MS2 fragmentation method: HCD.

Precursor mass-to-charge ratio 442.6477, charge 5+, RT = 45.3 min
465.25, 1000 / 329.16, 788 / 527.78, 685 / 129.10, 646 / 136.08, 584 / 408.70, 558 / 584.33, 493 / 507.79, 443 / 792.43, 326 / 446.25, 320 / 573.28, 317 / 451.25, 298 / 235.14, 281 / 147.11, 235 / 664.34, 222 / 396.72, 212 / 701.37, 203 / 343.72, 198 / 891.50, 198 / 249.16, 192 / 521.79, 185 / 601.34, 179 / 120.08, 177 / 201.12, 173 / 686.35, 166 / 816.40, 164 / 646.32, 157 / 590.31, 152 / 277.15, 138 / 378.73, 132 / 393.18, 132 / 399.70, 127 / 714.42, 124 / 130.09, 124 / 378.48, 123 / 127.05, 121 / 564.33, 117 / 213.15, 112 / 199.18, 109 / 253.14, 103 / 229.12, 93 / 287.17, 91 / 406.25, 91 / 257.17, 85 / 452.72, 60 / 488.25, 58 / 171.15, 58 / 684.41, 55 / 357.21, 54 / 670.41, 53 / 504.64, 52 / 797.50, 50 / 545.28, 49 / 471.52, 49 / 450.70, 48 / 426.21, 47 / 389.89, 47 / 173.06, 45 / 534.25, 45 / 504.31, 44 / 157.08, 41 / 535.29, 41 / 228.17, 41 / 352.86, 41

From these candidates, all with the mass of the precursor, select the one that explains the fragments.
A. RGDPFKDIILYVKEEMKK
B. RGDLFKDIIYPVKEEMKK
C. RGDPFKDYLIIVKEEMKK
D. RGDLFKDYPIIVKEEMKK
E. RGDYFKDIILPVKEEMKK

(A)
b and y ions matched to peaks: 19 for A, 9 for B, 14 for C, 9 for D and 9 for E.

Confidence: very high, 99%
Labelled peaks:
- imm F, 120.08
- y1-H2O, 129.10
- y1-NH3, 130.09
- imm Y, 136.08
- y1, 147.11
- int. GD, 173.06
- int. DI-CO, 201.12
- int. VK, 228.17
- int. DI, 229.12
- int. LY-CO, 249.16
- int. LY, 277.15
- b3, 329.16
- int. KDI, 357.21
- y9^3, 389.89
- y6^2, 396.72
- b7-H2O^2, 399.70
- y3, 406.25
- b7^2, 408.70
- b4, 426.21
- y7^2, 446.25
- b8^2, 465.25
- int. DPFK, 488.25
- b9^2, 521.79
- y8^2, 527.78
- y4, 535.29
- a5, 545.28
- b5, 573.28
- y9^2, 584.33
- int. PFKDI, 601.34
- y5-H2O, 646.32
- y5, 664.34
- b6, 701.37
- int. PFKDII, 714.42
- y6, 792.43
- b7, 816.40
- y7, 891.50